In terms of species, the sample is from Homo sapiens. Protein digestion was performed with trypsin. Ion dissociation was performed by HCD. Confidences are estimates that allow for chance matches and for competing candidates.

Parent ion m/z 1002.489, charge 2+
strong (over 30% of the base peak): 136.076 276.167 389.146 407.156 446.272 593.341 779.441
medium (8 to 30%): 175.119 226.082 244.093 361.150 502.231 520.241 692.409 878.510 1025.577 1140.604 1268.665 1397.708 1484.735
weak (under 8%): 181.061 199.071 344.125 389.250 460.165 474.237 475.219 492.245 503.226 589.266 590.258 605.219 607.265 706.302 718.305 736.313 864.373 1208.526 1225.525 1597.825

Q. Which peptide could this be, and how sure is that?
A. ENYLSEQDFVSVFGITR
Conf.: 0.99

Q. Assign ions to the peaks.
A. 136.076 [imm. Y]; 175.119 [y1]; 226.082 [b2-H2O]; 244.093 [b2]; 276.167 [y2]; 389.146 [b3-H2O]; 389.250 [y3]; 407.156 [b3]; 446.272 [y4]; 460.165 [int SEQD]; 492.245 [a4]; 502.231 [b4-H2O]; 520.241 [b4]; 589.266 [b5-H2O]; 593.341 [y5]; 692.409 [y6]; 718.305 [b6-H2O]; 736.313 [b6]; 779.441 [y7]; 864.373 [b7]; 878.510 [y8]; 1025.577 [y9]; 1140.604 [y10]; 1268.665 [y11]; 1397.708 [y12]; 1484.735 [y13]; 1597.825 [y14]

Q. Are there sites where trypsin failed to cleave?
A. It has none.

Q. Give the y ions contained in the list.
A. y1, y2, y3, y4, y5, y6, y7, y8, y9, y10, y11, y12, y13 and y14.

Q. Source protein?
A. Advillin (AVIL, O75366), residues 782 to 798.